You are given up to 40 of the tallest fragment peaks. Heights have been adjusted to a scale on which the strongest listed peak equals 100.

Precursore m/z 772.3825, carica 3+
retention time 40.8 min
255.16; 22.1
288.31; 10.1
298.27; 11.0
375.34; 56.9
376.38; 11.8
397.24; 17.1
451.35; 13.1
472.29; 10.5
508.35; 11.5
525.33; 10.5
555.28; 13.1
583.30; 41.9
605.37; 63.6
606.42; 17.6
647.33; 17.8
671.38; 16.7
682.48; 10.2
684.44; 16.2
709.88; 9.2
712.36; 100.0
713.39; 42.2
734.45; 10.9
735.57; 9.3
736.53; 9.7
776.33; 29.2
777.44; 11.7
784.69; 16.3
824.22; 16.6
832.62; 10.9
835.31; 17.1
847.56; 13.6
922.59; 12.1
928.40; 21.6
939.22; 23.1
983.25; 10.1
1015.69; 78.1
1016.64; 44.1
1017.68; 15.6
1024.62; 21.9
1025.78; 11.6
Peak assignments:
288.31 → y2 +LR
375.34 → y3 +S
605.37 → y5 +TE
734.45 → y6 +E
847.56 → y7 +L
1015.69 → y9 +PA
835.31 → y15²⁺
928.40 → y17²⁺ +GE
647.33 → b5
776.33 → b6 +E
376.38 → y3+i
606.42 → y5+i
777.44 → b6+i
1016.64 → y9+i
Suggested sequence: [+42.0106]-M[+15.9949]DRGEEPLSARPALETESLR
Conf.: strong
Alternative assignments: none close
Modified residues: acetylation on the N-terminus and oxidation on M1 | Calculated mass: 2314.1223 Da | Mass error: +1.4 ppm | Bond coverage: 9 of 19 | Residues the ladder does not order: M1-R3, G4-E5, P7-R11, P12-A13, T16-E17, L19-R20

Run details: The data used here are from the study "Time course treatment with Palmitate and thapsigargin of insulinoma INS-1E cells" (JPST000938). Species of origin: Rattus rattus. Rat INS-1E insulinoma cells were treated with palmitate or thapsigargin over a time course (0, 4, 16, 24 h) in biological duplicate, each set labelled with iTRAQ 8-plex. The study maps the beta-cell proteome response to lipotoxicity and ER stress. Sample details: material: INS-1E insulinoma cells; strain: INS-1E. Protein digestion was performed with trypsin. Instrument: LTQ Orbitrap Velos; fragmentation: CID. Low-resolution MS/MS; allow 0.5 m/z on fragment masses.